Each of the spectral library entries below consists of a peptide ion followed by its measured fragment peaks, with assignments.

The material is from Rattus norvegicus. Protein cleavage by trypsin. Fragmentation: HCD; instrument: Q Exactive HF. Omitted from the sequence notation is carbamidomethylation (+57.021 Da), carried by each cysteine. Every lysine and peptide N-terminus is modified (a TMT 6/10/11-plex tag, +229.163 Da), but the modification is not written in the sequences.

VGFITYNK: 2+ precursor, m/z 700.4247
1) 101.072 12
2) 110.072 14
3) 120.081 10 immonium F
4) 136.076 16 immonium Y
5) 173.150 5
6) 175.119 33
7) 175.157 5
8) 176.160 7
9) 188.160 6
10) 230.171 100 whole tag
11) 248.181 22
12) 273.213 10
13) 301.210 5
14) 301.245 12 a1
15) 304.305 8
16) 305.163 8
17) 329.240 23 b1
18) 345.198 30
19) 376.276 41 y1
20) 386.261 7 b2
21) 433.298 5
22) 445.262 9
23) 473.257 25
24) 489.365 12
25) 490.321 7 y2
26) 530.325 5
27) 533.328 12 b3
28) 565.304 6
29) 571.367 23
30) 586.334 12
31) 601.327 5
32) 603.365 11
33) 607.883 9
34) 629.363 10
35) 646.413 9 b4
36) 653.386 7 y3
37) 672.402 9
38) 678.404 6
39) 691.399 7
40) 691.895 19
41) 698.369 14
42) 702.435 5
43) 719.442 10
44) 734.432 34
45) 747.465 6 b5
46) 754.430 14 y4
47) 755.443 5
48) 769.443 8
49) 781.382 6
50) 797.440 22
51) 815.451 5
52) 847.514 13
53) 867.526 5 y5
54) 927.542 30
55) 965.528 7
56) 1024.472 6
57) 1038.584 5
58) 1055.604 18
59) 1071.617 17 y7
60) 1170.645 11
61) 1201.630 5
62) 1225.677 8
63) 1241.693 30
64) 1242.688 51
P(correct): 0.99